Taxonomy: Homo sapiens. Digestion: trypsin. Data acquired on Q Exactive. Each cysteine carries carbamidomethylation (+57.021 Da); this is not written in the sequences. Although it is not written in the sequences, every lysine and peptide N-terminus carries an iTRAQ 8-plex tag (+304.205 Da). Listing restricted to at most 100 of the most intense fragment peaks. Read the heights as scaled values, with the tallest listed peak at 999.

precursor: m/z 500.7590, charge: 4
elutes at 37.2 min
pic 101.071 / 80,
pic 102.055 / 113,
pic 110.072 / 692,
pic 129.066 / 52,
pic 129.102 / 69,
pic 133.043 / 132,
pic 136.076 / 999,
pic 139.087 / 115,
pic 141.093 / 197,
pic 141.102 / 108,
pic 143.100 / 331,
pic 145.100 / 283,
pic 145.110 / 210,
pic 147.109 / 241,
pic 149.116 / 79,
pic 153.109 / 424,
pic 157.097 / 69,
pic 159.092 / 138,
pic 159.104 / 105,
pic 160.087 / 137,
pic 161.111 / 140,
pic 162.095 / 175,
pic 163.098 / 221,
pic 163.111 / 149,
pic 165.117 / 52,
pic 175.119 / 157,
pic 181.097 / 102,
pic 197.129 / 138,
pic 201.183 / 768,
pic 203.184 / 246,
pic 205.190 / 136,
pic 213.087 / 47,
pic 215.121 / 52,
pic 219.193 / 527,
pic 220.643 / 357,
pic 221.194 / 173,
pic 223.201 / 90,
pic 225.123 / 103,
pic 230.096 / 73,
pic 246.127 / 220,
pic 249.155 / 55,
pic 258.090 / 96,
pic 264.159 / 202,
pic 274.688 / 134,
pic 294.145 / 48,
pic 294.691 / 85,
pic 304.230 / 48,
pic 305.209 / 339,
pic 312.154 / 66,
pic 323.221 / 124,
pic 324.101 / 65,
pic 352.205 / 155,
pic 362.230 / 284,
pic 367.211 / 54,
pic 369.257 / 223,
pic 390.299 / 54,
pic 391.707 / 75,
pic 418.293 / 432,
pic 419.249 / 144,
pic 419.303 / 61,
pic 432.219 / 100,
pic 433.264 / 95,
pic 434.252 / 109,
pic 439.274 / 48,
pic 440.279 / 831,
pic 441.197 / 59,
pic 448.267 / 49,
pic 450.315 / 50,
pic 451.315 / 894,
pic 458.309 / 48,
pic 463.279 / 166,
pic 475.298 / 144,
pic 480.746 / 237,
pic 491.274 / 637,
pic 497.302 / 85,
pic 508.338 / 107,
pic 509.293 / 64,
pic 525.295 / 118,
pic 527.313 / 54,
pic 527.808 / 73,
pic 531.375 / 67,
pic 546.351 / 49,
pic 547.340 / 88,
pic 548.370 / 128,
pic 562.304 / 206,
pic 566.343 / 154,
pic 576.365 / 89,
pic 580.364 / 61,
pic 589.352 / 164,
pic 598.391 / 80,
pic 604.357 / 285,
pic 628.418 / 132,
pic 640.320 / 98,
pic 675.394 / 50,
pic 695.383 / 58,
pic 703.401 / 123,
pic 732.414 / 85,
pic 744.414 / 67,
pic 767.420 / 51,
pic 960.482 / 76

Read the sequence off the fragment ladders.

Neutral precursor mass: 1999.007 Da, from m/z 500.7590 at charge 4+.

y series from the C-terminal end, starting value H2O + H+ (19.018):
y1 451.315: +432.297 = K(+304.21)
y2 566.343: +115.028 = D
y3 703.401: +137.058 = H
y5 960.482: +257.081 = a gap consistent with C(+57.02) + P
Whole peptide (MH+) minus the last y ion: 1039.53 = an unassigned stretch

Start at 1.007 (a proton) and follow the b series from the N-terminus:
b1 362.230: +361.223 = G with the terminal +304.21
b2 491.274: +129.044 = E
b3 604.357: +113.083 = L/I
b4 767.420: +163.063 = Y

Between the cleavages of b 767.420 and y 960.482, by the precursor mass: 273.12 = a gap consistent with C(+57.02) + L/I, or S + W

Combined: GELY[273.12 Da][257.081 Da]HDK. These steps give only the mass of each gap. L is written for L/I.

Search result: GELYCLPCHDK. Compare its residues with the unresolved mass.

Gap 273.12 -> C[Carbamidomethyl]L (273.115)
Gap 257.081 -> PC[Carbamidomethyl] (257.083)
Its calculated mass is 1999.012 Da, and the precursor gives 1999.007.

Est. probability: 0.99
Fragment ions: 102.055 (imm E), 110.072 (imm H), 133.043 (imm C(cam)), 136.076 (imm Y), 305.209 (cleaved tag), 352.205 (y3²⁺), 362.230 (b1), 432.219 (y4²⁺), 451.315 (y1), 463.279 (a2), 480.746 (y5²⁺), 491.274 (b2), 566.343 (y2), 576.365 (a3), 604.357 (b3), 703.401 (y3), 767.420 (b4), 960.482 (y5)